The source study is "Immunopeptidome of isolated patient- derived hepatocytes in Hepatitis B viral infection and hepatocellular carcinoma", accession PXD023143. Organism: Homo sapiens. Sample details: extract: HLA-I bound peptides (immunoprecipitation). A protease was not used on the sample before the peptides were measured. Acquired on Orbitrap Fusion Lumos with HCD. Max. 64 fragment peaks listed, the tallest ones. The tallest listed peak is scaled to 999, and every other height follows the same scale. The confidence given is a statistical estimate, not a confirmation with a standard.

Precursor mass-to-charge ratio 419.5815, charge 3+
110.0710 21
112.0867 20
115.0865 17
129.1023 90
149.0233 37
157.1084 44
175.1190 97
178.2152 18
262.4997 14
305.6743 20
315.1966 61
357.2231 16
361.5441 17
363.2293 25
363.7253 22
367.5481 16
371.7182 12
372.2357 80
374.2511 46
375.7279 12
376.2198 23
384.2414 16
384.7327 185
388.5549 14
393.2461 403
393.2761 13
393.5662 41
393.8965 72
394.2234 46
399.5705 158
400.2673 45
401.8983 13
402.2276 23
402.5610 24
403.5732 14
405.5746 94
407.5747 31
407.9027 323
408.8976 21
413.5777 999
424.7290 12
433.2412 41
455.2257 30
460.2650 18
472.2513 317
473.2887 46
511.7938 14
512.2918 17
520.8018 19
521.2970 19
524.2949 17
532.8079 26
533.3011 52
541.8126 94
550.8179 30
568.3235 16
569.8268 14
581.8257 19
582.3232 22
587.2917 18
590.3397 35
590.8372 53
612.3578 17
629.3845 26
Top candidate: RSLDRRGIQR
ID confidence: very strong, 99%
Modified residues: none; Formula: C50H93N23O15; Theoretical neutral mass: 1255.7221 Da; Explained intensity: 58%; Bond coverage: 5 of 9; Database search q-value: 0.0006; Species: Homo sapiens; Residues whose order the peaks leave open: S2-L3, R6-Q9
Matched peaks: 175.1190 -> y1, 629.3845 -> y5, 315.1966 -> y5^2, 393.2461 -> y6^2, 550.8179 -> y9^2, 367.5481 -> y9^3, 357.2231 -> b3, 472.2513 -> b4, 541.8126 -> b9^2, 157.1084 -> y1-H2O, 612.3578 -> y5-NH3, 384.7327 -> y6-NH3^2, 455.2257 -> b4-NH3, 305.6743 -> b5-H2O^2, 532.8079 -> b9-H2O^2, 533.3011 -> b9-NH3^2, 413.5777 -> parent-H2O^3, 112.0867 -> Imm-R-NH3